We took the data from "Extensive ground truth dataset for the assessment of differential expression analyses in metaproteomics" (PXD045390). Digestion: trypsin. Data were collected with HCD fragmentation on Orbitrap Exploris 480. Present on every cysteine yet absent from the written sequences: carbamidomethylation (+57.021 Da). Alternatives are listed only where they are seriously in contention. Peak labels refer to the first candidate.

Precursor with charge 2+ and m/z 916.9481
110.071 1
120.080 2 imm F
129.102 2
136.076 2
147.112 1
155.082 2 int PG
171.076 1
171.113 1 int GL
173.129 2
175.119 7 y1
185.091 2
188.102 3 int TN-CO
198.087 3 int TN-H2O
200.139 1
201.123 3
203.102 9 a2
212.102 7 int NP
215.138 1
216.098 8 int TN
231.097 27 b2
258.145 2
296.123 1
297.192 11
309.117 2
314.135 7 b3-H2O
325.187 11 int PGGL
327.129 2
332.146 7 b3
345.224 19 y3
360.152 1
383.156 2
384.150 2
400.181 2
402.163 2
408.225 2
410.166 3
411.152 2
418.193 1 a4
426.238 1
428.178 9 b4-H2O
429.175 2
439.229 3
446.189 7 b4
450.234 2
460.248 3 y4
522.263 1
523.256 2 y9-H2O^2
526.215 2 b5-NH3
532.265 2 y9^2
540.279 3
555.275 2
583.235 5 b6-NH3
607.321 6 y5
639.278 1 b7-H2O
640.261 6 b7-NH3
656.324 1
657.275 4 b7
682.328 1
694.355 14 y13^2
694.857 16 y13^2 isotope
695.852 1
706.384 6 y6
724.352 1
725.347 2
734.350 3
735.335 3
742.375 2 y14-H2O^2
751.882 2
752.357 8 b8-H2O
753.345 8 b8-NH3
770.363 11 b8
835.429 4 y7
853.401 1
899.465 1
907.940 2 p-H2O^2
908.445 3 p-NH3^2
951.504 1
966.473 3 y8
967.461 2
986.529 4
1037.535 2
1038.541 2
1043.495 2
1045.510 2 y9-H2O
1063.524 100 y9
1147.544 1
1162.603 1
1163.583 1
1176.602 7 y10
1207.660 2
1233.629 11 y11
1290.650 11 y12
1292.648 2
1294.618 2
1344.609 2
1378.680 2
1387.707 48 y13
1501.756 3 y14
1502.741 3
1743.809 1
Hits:
1) TETNPGGLPMEVFDGIR | 99%
Modified residues: none; Share of listed intensity explained: 79%; Cleavages seen: 14 of 16; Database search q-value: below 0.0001